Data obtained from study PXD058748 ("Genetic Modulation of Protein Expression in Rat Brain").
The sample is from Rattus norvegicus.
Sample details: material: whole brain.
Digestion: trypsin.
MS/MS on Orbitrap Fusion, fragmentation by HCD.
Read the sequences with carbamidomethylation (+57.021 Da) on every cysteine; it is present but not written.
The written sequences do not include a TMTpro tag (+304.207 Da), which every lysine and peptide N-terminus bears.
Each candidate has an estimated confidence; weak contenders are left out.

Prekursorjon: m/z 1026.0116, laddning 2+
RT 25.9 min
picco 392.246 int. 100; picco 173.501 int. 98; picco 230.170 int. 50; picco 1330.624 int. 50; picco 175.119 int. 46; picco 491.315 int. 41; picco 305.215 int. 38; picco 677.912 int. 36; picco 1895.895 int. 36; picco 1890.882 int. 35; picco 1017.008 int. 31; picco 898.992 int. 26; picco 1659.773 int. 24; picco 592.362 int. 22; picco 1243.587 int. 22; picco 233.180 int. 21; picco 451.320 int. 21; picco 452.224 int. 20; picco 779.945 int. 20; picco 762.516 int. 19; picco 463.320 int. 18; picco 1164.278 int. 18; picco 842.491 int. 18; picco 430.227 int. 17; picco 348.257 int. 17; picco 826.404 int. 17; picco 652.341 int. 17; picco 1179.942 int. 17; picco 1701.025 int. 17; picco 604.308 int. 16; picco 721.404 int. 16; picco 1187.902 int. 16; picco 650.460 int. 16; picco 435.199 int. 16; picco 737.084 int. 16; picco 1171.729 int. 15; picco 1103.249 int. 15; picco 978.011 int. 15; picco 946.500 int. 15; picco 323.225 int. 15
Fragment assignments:
ion	m/z
b1	392.25
y12	1330.62
y1	175.12
b2	491.32
intact tag	305.22
p-H2O^2	1017.01
y15	1659.77
b3	592.36
y11	1243.59
y3	452.22
a2	463.32
y7	826.40
y5	652.34
b4	721.40
y3-NH3	435.20
Leading candidate: SVTESSTQTSSSINYR [99%]
PTMs: only the fixed ones | Precursor mass error: -2.6 ppm | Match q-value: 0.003 | Protein: Paternally-expressed gene 3 protein (Peg3, A0A8I5Y6D0) | Organism: Rattus norvegicus | Neutral mass: 2050.009 Da | Order not fixed by the main ion series: S6-T9, S12-I13, N14-Y15